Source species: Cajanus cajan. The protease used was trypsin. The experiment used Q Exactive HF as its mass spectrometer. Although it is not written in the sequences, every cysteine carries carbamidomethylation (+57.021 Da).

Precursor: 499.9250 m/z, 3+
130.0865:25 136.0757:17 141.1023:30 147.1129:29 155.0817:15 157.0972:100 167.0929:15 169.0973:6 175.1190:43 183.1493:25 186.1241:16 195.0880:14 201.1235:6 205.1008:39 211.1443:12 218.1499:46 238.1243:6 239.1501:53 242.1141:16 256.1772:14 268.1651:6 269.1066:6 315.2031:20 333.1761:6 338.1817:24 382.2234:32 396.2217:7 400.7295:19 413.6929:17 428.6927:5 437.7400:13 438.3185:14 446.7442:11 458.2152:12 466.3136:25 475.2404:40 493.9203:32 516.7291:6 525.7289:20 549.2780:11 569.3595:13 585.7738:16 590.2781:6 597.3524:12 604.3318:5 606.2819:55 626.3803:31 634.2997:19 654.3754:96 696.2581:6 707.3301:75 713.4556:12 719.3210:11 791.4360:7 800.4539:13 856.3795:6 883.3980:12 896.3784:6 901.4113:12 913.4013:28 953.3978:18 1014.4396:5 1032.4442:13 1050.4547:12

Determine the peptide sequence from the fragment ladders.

The precursor's neutral mass is 1496.753 Da, given m/z 499.9250 and charge 3+.

y series, read from the C-terminus, beginning at water plus a proton (19.018):
y1 175.1190: +156.1012 = R
y2 338.1817: +163.0627 = Y
y3 475.2404: +137.0587 = H
y4 606.2819: +131.0415 = M
y5 707.3301: +101.0482 = T
y7 901.4113: +194.0812 = possibly G + H (order not shown)
y8 1032.4442: +131.0329 = M
Delta mass, final y ion to intact peptide (MH+): 465.32 = a stretch that the mass alone does not identify

b ladder, read from the N-terminal end, beginning with a proton (1.007):
b2 256.1772: +255.1699 = possibly R + V (order not shown)
b4 466.3136: +210.1364 = possibly L/I + P (order not shown)
b5 597.3524: +131.0388 = M
b6 654.3754: +57.0230 = G
b7 791.4360: +137.0606 = H

So far the sequence reads [255.1699][210.1364]MGHTMHYR, with masses in place of the unread parts.

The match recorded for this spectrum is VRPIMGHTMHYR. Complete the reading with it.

VR weighs 255.170, for the gap of 255.1699.
PI weighs 210.137, for the gap of 210.1364.
Its calculated mass is 1496.749 Da, and the precursor gives 1496.753.

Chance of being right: 0.99
Fragment ions: 136.0757 imm Y | 167.0929 int(GH-CO) | 175.1190 y1 | 183.1493 int(PI-CO) | 195.0880 int(GH) | 211.1443 int(PI) | 238.1243 y3++ | 239.1501 b2-NH3 | 256.1772 b2 | 269.1066 int(MH) | 338.1817 y2 | 396.2217 b7++ | 413.6929 y6-H2O++ | 437.7400 b8-H2O++ | 438.3185 a4 | 446.7442 b8++ | 458.2152 y3-NH3 | 466.3136 b4 | 475.2404 y3 | 493.9203 precursor-H2O+++ | 516.7291 y8++ | 569.3595 a5 | 597.3524 b5 | 606.2819 y4 | 626.3803 a6 | 654.3754 b6 | 707.3301 y5 | 791.4360 b7 | 883.3980 y7-H2O | 901.4113 y7 | 1014.4396 y8-H2O | 1032.4442 y8
Apparently also in the isolation window: TMPGSLGHEEQDAK/3 at m/z 500.57, with 147.1129 y1 | 218.1499 y2 | 333.1761 y3 | 590.2781 y5 | 719.3210 y6 | 856.3795 y7 | 913.4013 y8